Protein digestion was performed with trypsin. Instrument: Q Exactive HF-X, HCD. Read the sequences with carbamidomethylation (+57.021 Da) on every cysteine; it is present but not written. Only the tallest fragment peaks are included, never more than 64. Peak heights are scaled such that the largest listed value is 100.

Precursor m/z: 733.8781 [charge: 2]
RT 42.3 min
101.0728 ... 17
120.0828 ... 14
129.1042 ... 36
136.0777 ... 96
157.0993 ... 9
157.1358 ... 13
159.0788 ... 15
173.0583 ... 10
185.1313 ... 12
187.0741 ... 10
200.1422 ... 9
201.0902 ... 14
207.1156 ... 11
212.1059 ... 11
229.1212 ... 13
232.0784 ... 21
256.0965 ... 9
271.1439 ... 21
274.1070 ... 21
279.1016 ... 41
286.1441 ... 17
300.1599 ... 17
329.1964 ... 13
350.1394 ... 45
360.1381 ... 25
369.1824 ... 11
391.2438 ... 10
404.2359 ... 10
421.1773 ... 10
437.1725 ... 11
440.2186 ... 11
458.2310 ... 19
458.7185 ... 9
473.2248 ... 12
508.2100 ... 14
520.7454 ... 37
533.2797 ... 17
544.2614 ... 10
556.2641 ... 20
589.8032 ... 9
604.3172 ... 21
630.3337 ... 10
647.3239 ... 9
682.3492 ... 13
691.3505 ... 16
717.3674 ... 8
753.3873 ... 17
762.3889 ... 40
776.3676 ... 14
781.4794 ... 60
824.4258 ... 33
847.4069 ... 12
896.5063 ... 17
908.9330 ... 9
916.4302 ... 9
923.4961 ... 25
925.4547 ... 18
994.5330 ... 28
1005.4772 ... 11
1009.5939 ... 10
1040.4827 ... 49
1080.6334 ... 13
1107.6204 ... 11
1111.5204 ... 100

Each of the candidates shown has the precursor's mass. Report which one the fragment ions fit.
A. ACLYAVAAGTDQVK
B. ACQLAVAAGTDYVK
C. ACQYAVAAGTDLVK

Best fit: B
Matched ions (b and y): 2 for A, 10 for B and 3 for C.

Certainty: very high, 99%
Ion assignments: imm Q 101.07; y1-H2O 129.10; imm Y 136.08; b2 232.08; internal GTD-H2O 256.10; internal GTD 274.11; b3 360.14; internal GTDY 437.17; b4 473.22; b5 544.26; y6 682.35; y7 753.39; y8 824.43; y9 923.50; y10 994.53; y11 1107.62